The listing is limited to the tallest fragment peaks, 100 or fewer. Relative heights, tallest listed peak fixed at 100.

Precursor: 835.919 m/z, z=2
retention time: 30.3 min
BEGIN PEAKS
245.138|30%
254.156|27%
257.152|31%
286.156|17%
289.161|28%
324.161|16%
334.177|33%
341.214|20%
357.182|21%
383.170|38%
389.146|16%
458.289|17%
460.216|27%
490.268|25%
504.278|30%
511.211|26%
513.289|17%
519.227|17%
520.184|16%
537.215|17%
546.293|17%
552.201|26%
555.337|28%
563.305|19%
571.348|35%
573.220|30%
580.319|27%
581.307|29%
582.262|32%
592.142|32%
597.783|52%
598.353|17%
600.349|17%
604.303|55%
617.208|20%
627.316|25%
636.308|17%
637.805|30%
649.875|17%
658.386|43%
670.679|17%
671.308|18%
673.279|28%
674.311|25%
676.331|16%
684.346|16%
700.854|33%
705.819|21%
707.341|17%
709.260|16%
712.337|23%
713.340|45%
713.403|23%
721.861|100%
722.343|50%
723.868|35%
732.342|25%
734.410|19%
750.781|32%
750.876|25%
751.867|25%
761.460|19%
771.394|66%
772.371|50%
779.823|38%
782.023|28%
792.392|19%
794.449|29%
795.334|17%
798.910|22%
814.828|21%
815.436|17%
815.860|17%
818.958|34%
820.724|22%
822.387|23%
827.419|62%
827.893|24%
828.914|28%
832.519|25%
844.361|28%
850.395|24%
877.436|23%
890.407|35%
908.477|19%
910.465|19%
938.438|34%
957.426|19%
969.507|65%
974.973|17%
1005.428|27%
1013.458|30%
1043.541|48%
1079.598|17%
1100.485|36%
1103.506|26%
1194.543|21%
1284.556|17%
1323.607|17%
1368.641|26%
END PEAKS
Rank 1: KDTLISYSMEEINK (90%)
Modifications: none; Molecular formula: C72H119N17O26S; Explained intensity: 9%; Bond coverage: 4 of 13; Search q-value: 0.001; Order taken from the database: K1-I5, M9-K14
Peak assignments: y7 at 850.40, y8 +Y at 1013.46, y9 +S at 1100.49, b5 at 571.35, b6 +S at 658.39, b8 +YS at 908.48, parent-NH3 2+ at 827.42

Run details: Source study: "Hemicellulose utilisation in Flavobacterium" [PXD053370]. The sample comes from Flavobacterium sp. F52. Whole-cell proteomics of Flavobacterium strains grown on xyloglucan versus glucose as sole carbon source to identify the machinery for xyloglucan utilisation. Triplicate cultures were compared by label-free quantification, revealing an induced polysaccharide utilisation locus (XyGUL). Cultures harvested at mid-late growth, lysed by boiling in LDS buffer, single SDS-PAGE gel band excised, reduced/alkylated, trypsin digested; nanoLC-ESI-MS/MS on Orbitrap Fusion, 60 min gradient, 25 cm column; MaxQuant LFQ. Sample conditions: strain: DSM2064 (UW101); material: whole cells; medium: minimal A medium with xyloglucan. The proteins were cleaved with trypsin. Data acquired on Orbitrap Fusion.